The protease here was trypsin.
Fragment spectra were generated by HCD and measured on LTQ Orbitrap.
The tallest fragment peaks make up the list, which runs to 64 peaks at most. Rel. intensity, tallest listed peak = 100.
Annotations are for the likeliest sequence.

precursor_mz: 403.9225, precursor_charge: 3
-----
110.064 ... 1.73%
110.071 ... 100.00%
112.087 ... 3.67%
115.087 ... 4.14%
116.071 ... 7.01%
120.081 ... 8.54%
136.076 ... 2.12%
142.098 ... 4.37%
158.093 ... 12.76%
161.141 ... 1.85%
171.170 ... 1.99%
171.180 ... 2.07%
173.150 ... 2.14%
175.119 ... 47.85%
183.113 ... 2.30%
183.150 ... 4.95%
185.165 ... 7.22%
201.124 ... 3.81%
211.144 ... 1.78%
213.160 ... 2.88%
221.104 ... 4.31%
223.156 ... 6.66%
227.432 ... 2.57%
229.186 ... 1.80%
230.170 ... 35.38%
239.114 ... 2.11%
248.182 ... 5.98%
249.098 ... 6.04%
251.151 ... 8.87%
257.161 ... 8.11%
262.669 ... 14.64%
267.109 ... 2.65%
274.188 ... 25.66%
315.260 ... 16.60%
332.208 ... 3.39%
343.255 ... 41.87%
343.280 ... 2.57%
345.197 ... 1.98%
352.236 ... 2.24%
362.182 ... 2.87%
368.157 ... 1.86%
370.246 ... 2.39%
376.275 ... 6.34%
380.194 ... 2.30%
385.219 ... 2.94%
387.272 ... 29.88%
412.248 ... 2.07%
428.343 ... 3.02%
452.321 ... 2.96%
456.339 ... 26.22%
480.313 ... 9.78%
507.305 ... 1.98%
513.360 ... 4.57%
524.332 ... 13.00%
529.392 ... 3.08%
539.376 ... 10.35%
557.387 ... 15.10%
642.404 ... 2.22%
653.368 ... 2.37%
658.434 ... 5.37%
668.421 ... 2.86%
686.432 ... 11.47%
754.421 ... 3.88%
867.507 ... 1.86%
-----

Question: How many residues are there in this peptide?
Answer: It contains 8 residues.

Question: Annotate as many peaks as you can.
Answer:
y1 +R: 175.119
y2 +V: 274.188
y3 +L: 387.272
y4 +H: 524.332
y4^2: 262.669
y5 +E: 653.368
y6 +T: 754.421
y7 +L: 867.507
b1 +[+229.1629]-I: 343.255
b2 +L: 456.339
b3 +T: 557.387
b4 +E: 686.432
b5^2 +H: 412.248
y1-NH3: 158.093
y2-NH3: 257.161
y3-NH3: 370.246
y4-NH3: 507.305
b3-H2O: 539.376
b4-H2O: 668.421
a1: 315.260
a2: 428.343
a3: 529.392
a4: 658.434
int(LV-CO): 185.165
int(LV): 213.160
int(HL-CO): 223.156
int(EH-CO): 239.114
int(EH-H2O): 249.098
int(HL): 251.151
int(EH): 267.109
int(EHL-H2O): 362.182
int(TEH): 368.157
int(EHL): 380.194
H immonium: 110.071
R-NH3 immonium: 112.087
intact tag: 230.170

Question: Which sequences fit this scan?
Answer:
#1 [+229.1629]-ILTEHLVR (0.99)